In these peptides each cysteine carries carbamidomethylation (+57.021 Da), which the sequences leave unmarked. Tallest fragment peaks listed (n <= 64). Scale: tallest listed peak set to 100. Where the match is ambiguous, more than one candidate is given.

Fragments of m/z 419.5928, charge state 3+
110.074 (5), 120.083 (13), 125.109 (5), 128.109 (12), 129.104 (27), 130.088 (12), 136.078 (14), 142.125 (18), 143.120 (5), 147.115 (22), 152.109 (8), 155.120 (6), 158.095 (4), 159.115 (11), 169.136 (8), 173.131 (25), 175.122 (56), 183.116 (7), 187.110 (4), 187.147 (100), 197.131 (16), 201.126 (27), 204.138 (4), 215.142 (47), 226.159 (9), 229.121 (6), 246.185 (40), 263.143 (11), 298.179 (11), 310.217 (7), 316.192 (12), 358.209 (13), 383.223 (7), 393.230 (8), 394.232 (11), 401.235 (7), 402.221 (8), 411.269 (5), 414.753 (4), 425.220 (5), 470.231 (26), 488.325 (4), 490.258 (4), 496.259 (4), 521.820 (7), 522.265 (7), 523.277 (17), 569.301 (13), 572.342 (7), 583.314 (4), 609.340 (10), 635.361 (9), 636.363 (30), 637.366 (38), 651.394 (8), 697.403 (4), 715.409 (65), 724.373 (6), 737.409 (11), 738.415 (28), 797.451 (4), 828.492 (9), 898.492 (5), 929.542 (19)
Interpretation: LTITIPKEDVK
Reliability: 99%
Modified residues: none; Formula: C57H101N13O18; Calculated monoisotopic mass: 1255.7388 Da; Intensity explained: 49%; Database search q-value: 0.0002; Protein: Trigger factor (tig, A0A1D2L5E3); Taxon: Brochothrix thermosphacta; Neutral mass: 1255.757 Da
Matched peaks:
110.074 5 ?
120.083 13 ?
125.109 5 ?
128.109 12 ?
129.104 27 y1-18
130.088 12 y1-17
136.078 14 ?
142.125 18 ?
143.120 5 ?
147.115 22 y1
152.109 8 ?
155.120 6 ?
158.095 4 ?
159.115 11 ?
169.136 8 ?
173.131 25 ?
175.122 56 ?
183.116 7 ?
187.110 4 ?
187.147 100 a2
197.131 16 b2-18
201.126 27 ?
204.138 4 ?
215.142 47 b2
226.159 9 ?
229.121 6 ?
246.185 40 y2
263.143 11 ?
298.179 11 internal TIT-18
310.217 7 b3-18
316.192 12 internal TIT
358.209 13 y6(2+)
383.223 7 ?
393.230 8 ?
394.232 11 ?
401.235 7 ?
402.221 8 ?
411.269 5 b4-18
414.753 4 y7(2+)
425.220 5 ?
470.231 26 internal PKED
488.325 4 ?
490.258 4 y4
496.259 4 ?
521.820 7 y9(2+)
522.265 7 ?
523.277 17 ?
569.301 13 internal PKEDV
572.342 7 y10(2+)
583.314 4 ?
609.340 10 ?
635.361 9 ?
636.363 30 ?
637.366 38 ?
651.394 8 ?
697.403 4 y6-18
715.409 65 y6
724.373 6 ?
737.409 11 ?
738.415 28 ?
797.451 4 ?
828.492 9 y7
898.492 5 ?
929.542 19 y8

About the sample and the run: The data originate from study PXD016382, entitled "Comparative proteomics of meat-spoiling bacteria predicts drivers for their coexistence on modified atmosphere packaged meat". Conditions of this sample: material: bacterial cells; medium: meat simulation medium; time: exponential growth phase. Digestion of the proteins employed trypsin. Spectra from Q Exactive HF-X, fragmentation method HCD.